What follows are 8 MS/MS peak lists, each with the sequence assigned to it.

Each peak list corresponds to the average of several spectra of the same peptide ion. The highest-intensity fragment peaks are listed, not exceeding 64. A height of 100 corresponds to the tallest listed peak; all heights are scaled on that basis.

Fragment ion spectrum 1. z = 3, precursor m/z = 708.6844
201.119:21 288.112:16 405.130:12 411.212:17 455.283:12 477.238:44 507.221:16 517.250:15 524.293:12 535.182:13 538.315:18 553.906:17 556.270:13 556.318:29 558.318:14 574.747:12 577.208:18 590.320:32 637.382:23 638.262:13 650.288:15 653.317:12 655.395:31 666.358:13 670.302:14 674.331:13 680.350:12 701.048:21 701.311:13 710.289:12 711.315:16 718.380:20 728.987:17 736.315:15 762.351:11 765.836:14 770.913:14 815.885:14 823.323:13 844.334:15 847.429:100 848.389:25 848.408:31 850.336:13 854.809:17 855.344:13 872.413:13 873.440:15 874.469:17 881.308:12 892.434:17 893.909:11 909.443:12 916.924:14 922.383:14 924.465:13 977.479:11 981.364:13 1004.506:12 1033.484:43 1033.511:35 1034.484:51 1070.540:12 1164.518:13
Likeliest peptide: DLLLTVMSSMGEEQIC(+57.02)AVK, 99%
Formula: C89H154N22O31S3
Cleavages seen: 10 of 18
Identified fragments: {"y4": 477.238, "y5": 590.320, "y6": 718.380, "y7": 847.429, "y9": 1033.511, "y9^2": 517.250, "y10": 1164.518, "b4": 455.283, "b5": 556.318, "b6": 655.395, "b8": 873.440, "b5-H2O": 538.315, "b6-H2O": 637.382, "a2": 201.119}

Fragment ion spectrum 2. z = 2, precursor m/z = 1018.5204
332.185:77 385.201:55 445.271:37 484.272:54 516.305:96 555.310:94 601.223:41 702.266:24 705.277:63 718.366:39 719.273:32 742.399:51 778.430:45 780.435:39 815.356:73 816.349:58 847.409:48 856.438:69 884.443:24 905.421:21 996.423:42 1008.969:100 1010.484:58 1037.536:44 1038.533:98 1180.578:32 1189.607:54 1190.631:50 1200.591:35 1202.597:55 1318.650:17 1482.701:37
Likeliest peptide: AEIAVAYEGLYNEPIIDR, 90%
Formula: C92H142N22O30
Cleavages seen: 8 of 17
Identified fragments: {"y4": 516.305, "y6": 742.399, "y7": 856.438, "y10": 1189.607, "y11": 1318.650, "b4": 385.201, "b5": 484.272, "b6": 555.310, "b7": 718.366, "b8": 847.409, "b11": 1180.578}

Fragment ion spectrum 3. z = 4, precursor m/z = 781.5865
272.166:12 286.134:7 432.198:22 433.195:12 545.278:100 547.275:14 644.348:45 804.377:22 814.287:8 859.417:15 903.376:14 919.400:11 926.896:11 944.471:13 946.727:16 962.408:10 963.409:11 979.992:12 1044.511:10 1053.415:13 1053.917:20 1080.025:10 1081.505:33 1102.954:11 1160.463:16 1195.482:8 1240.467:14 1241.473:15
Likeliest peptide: DGLMATHDEETANYFHGTDVN(+0.98)C(+57.02)VLC(+57.02)PR, 90%
Formula: C130H195N37O47S3
Cleavages seen: 10 of 26
Taxon: Zea mays
Identified fragments: {"y2": 272.166, "y3": 432.198, "y4": 545.278, "y5": 644.348, "y6": 804.377, "y7": 919.400, "y15^2": 926.896, "y16^2": 962.408, "y24^3": 946.727, "b3": 286.134, "b19^2": 1053.415, "b20^2": 1102.954, "b21^2": 1160.463, "b22^2": 1240.467, "y3 iso1": 433.195, "b19^2 iso1": 1053.917}

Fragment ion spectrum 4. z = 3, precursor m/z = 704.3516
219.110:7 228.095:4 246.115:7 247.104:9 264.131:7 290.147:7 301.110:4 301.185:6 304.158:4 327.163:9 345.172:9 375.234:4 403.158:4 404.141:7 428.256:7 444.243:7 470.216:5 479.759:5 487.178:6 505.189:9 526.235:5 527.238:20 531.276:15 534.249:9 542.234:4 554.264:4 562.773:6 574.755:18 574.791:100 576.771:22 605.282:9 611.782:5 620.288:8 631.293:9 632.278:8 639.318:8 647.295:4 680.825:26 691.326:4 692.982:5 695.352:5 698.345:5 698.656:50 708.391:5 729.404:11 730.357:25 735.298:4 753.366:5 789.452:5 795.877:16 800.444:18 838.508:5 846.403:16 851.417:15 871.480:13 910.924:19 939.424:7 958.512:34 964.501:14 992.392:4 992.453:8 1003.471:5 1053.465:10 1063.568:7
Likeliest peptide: AHGPYINGEN(+0.98)VSAADLSLGPK, 90%
Formula: C92H143N25O32
Cleavages seen: 9 of 20
Identified fragments: {"y3": 301.185, "y7": 729.404, "y8": 800.444, "y9": 871.480, "y10": 958.512, "y10^2": 479.759, "b5": 526.235, "b6": 639.318, "b7": 753.366, "b9": 939.424, "b9^2": 470.216, "b13-H2O^2": 647.295, "precursor-H2O^3": 698.345, "int. NGE": 301.110}

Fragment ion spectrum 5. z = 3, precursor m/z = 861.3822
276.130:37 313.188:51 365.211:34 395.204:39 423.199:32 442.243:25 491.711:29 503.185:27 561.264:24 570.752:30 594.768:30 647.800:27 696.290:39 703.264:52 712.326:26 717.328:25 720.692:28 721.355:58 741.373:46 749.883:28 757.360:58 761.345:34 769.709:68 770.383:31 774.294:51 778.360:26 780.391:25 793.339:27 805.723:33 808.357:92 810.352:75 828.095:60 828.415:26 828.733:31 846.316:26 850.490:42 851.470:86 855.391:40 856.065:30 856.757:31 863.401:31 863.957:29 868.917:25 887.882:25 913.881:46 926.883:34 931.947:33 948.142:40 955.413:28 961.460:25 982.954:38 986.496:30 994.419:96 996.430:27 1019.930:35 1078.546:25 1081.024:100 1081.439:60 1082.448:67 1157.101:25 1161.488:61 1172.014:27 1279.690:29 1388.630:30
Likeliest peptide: AVAAAC(+57.02)AAAGADC(+57.02)LDISGEPEFMER, 90%
Formula: C106H168N30O39S3
Cleavages seen: 6 of 24
Identified fragments: {"y6": 808.357, "y8": 994.419, "y9": 1081.439, "y19^2": 1019.930, "b4": 313.188, "b9": 757.360, "precursor-H2O^3": 855.391, "y9 iso1": 1082.448}

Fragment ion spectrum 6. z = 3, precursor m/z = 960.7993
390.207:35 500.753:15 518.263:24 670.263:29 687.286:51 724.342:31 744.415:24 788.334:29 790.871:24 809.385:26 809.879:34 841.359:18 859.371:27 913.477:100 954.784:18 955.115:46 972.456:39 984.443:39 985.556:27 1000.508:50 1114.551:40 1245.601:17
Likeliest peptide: ATDANDVTALNTLFTSMNSPGQLQGWK, 90%
Formula: C124H194N34O43S
Cleavages seen: 11 of 26
Identified fragments: {"y3": 390.207, "y4": 518.263, "y8": 913.477, "y9": 1000.508, "y9^2": 500.753, "y10": 1114.551, "y11": 1245.601, "y14^2": 790.871, "b7": 687.286, "b8": 788.334, "b9": 859.371, "b10": 972.456, "b7-NH3": 670.263, "b9-H2O": 841.359, "precursor-H2O^3": 954.784, "precursor-NH3^3": 955.115}

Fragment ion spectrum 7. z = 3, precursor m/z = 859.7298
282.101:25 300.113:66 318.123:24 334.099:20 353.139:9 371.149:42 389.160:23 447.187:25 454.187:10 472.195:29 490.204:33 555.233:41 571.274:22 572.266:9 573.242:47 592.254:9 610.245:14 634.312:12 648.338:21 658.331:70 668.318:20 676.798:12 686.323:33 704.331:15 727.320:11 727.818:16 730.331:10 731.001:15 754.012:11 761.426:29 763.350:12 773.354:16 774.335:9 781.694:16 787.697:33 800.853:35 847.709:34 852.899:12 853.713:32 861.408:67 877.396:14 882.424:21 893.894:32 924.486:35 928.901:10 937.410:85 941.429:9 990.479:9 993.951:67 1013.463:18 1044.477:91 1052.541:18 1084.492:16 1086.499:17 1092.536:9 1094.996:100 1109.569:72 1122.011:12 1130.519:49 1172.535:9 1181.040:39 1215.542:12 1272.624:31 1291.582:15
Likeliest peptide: DTTATTLSWFTHMAMSHPDVAEK, 99%
Formula: C112H169N29O37S2
Cleavages seen: 15 of 22
Identified fragments: {"y6": 658.331, "y8": 882.424, "y9": 1013.463, "y10": 1084.492, "y11": 1215.542, "y12^2": 676.798, "y13^2": 727.320, "y14^2": 800.853, "y15^2": 893.894, "y16^2": 937.410, "y17^2": 993.951, "y18^2": 1044.477, "y19^2": 1094.996, "y20^2": 1130.519, "y20^3": 754.012, "y21^2": 1181.040, "y21^3": 787.697, "b3": 318.123, "b4": 389.160, "b5": 490.204, "b7": 704.331, "y16-NH3^2": 928.901, "y19-NH3^2": 1086.499, "y20-NH3^2": 1122.011, "y21-NH3^2": 1172.535, "b3-H2O": 300.113, "b4-H2O": 371.149, "b5-H2O": 472.195, "b6-H2O": 573.242, "b7-H2O": 686.323, "b8-H2O": 773.354, "precursor-H2O^3": 853.713, "y13^2 iso1": 727.818}

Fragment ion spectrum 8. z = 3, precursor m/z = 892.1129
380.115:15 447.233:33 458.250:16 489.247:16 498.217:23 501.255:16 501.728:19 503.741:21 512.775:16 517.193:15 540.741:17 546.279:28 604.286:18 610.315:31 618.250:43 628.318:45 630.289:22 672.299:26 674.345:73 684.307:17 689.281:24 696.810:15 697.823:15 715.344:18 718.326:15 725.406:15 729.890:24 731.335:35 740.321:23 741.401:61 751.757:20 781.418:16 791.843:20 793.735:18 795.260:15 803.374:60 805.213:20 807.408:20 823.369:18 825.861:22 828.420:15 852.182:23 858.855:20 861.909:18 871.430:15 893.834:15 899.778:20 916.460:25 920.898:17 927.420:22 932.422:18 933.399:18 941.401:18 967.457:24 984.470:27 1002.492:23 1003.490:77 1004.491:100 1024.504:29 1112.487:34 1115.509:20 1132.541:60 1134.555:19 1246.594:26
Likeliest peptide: AIASEGVITC(+57.02)LQDAIESLEQGNDIK, 90%
Formula: C112H188N30O43S
Cleavages seen: 10 of 24
Identified fragments: {"y4": 489.247, "y5": 546.279, "y6": 674.345, "y7": 803.374, "y8": 916.460, "y9": 1003.490, "y10": 1132.541, "y17^2": 967.457, "b7": 628.318, "b8": 741.401, "b10": 1002.492, "y10-NH3": 1115.509, "b7-H2O": 610.315, "b10-H2O": 984.470, "int. C(+57.02)LQD": 517.193}

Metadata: Sample organism: Zea mays. Fragmentation used: CID.